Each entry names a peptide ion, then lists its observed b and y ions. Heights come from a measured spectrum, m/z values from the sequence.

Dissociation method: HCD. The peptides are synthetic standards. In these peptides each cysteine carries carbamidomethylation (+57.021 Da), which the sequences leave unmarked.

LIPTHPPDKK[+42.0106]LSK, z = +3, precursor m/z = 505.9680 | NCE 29
• 147.113 → 2 "y(1)+"
• 227.175 → 12 "b(2)+"
• 234.145 → 3 "y(2)+"
• 477.785 → 11 "y(8)++"
• 517.334 → 1 "y(4)+"
• 546.314 → 15 "y(9)++"
• 596.838 → 4 "y(10)++"
• 645.364 → 100 "y(11)++"
• 701.906 → 2 "y(12)++"
• 857.509 → 3 "y(7)+"
• 954.562 → 28 "y(8)+"

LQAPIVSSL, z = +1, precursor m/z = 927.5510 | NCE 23
• 242.150 → 4 "b(2)+"
• 313.187 → 9 "b(3)+"
• 405.234 → 3 "y(4)+"
• 410.240 → 3 "b(4)+"
• 523.324 → 26 "b(5)+"
• 615.371 → 100 "y(6)+"
• 622.392 → 75 "b(6)+"
• 686.408 → 50 "y(7)+"
• 709.424 → 28 "b(7)+"
• 796.456 → 15 "b(8)+"
• 814.467 → 2 "y(8)+"

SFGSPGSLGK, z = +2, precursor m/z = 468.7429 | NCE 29
• 147.113 → 2 "y(1)+"
• 204.134 → 5 "y(2)+"
• 235.108 → 32 "b(2)+"
• 279.666 → 6 "y(6)++"
• 292.129 → 13 "b(3)+"
• 317.218 → 6 "y(3)+"
• 379.161 → 3 "b(4)+"
• 404.250 → 3 "y(4)+"
• 425.227 → 2 "y(9)++"
• 461.272 → 4 "y(5)+"
• 558.325 → 68 "y(6)+"
• 645.357 → 12 "y(7)+"
• 702.378 → 100 "y(8)+"
• 849.446 → 2 "y(9)+"

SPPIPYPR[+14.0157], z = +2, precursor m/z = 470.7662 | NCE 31
• 185.092 → 25 "b(2)+"
• 273.655 → 4 "y(4)++"
• 282.145 → 16 "b(3)+"
• 286.187 → 3 "y(2)+"
• 378.724 → 2 "y(6)++"
• 395.229 → 5 "b(4)+"
• 427.250 → 22 "y(7)++"
• 449.251 → 1 "y(3)+"
• 546.303 → 66 "y(4)+"
• 659.388 → 8 "y(5)+"
• 756.440 → 100 "y(6)+"

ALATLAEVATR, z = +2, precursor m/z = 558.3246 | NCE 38
• 175.119 → 21 "y(1)+"
• 185.128 → 100 "b(2)+"
• 256.166 → 21 "b(3)+"
• 276.167 → 8 "y(2)+"
• 347.204 → 15 "y(3)+"
• 357.213 → 13 "b(4)+"
• 446.272 → 26 "y(4)+"
• 575.315 → 22 "y(5)+"
• 646.352 → 57 "y(6)+"
• 759.436 → 26 "y(7)+"
• 860.484 → 26 "y(8)+"
• 931.521 → 35 "y(9)+"

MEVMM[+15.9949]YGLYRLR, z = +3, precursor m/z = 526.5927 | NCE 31
• 175.119 → 7 "y(1)+"
• 261.090 → 41 "b(2)+"
• 360.159 → 6 "b(3)+"
• 389.240 → 3 "y(6)++"
• 470.772 → 9 "y(7)++"
• 544.289 → 18 "y(8)++"
• 609.810 → 49 "y(9)++"
• 659.344 → 100 "y(10)++"
• 723.865 → 66 "y(11)++"

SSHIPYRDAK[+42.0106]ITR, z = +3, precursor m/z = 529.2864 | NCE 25
• 175.071 → 1 "b(2)+"
• 312.130 → 17 "b(3)+"
• 425.214 → 12 "b(4)+"
• 478.733 → 1 "b(8)++"
• 581.322 → 100 "y(9)++"
• 630.393 → 1 "y(5)+"
• 637.864 → 30 "y(10)++"
• 706.394 → 9 "y(11)++"

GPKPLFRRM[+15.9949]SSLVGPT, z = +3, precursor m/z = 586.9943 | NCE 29
• 120.066 → 2 "y(1)+"
• 155.081 → 18 "b(2)+"
• 217.118 → 42 "y(2)+"
• 274.140 → 16 "y(3)+"
• 283.176 → 4 "b(3)+"
• 637.345 → 2 "b(11)++"
• 693.887 → 13 "b(12)++"
• 738.903 → 38 "y(13)++"
• 743.422 → 42 "b(13)++"
• 771.932 → 100 "b(14)++"
• 802.951 → 7 "y(14)++"